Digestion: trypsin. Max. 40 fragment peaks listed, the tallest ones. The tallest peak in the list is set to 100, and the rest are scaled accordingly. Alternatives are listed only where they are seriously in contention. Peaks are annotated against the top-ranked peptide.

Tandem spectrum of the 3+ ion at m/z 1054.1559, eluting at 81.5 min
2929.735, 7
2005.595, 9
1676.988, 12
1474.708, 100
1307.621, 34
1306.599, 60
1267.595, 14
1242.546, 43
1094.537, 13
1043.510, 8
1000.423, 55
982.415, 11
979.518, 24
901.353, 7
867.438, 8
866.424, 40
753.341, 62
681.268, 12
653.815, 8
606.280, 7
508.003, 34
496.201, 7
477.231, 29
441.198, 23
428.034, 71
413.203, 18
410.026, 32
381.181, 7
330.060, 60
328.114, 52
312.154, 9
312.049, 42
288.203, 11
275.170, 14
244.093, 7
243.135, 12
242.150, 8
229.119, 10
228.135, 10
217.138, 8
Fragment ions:
1474.708 y14
753.341 y7
1000.423 b10
328.114 int. PDD
1242.546 b12
866.424 y8
477.231 y5
979.518 y9
441.198 int. PDDL
275.170 y3
1094.537 y10
243.135 int. LE
681.268 b7
982.415 b10-H2O
229.119 int. DL
653.815 y12²⁺
901.353 b9
496.201 int. PAPDD
244.093 int. DGA
606.280 y6
Leading candidate: TSGC(cam)AGFGYVLEMIAEPAPDDLLFESDGAK (0.90)
Molecular formula: C139H210N32O48S2
Calculated monoisotopic mass: 3159.4417 Da
Error: +1.3 ppm
Intensity explained: 54%
Bonds covered: 13 of 29
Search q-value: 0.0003
Residues the ladder does not order: T1-F7, G8-Y9, L11-E12, M13-E16, P17-A18, P19-D20, S26-D27, G28-K30